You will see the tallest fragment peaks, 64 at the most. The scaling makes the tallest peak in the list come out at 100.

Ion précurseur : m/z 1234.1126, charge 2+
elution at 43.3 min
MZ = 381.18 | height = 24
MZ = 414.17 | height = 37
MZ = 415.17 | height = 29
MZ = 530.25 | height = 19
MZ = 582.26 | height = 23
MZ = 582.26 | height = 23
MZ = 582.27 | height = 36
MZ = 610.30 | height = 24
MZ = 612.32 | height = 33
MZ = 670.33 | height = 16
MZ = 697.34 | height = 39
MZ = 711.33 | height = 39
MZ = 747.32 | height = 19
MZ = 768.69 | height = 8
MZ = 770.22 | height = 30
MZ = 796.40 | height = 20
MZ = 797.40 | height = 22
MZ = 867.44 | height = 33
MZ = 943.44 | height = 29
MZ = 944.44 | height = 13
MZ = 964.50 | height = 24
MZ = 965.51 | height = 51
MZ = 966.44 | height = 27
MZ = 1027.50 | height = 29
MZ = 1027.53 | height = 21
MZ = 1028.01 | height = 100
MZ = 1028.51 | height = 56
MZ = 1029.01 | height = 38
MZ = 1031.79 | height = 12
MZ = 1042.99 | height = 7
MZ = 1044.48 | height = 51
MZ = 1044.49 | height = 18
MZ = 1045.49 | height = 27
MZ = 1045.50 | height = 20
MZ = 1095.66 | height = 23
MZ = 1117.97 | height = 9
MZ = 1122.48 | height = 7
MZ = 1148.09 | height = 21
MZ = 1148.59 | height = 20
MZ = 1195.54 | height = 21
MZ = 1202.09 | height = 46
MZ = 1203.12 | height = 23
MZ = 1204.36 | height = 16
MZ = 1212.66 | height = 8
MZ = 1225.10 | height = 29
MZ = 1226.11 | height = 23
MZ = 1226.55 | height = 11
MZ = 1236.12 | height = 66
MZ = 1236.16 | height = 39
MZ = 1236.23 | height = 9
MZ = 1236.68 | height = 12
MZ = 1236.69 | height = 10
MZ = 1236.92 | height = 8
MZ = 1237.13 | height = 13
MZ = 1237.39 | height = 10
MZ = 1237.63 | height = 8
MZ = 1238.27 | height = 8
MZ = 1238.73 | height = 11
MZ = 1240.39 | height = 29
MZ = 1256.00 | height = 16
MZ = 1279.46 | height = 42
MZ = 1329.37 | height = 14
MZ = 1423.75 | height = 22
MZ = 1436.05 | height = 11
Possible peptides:
1. GDQLPVSVM(ox)TPGGTFPVGTTQYAK (99%)
Molecular formula: C109H171N27O36S; Calculated mass: 2466.2101 Da; Precursor mass error: +0.2 ppm; Intensity explained: 38%; Bonds covered: 11 of 23; Protein: Pyruvate dehydrogenase [NADP(+)], mitochondrial (PNO, Q94IN5)
Ions assigned: 381.18 y3, 711.33 y6, 867.44 y8, 964.50 y9, 1212.66 y11, 1423.75 y14, 1028.01 y20^2, 1148.09 y22^2, 414.17 b4, 697.34 b7, 796.40 b8, 943.44 b9, 1044.48 b10, 1195.54 y11-NH3, 1027.50 b10-NH3, 582.27 a6, 610.30 y5 or b6, 1225.10 precursor-H2O^2, 944.44 b9 13C

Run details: Origin (species): Euglena gracilis. Cleaved with trypsin. Expect fragment mass errors of up to 0.5 m/z.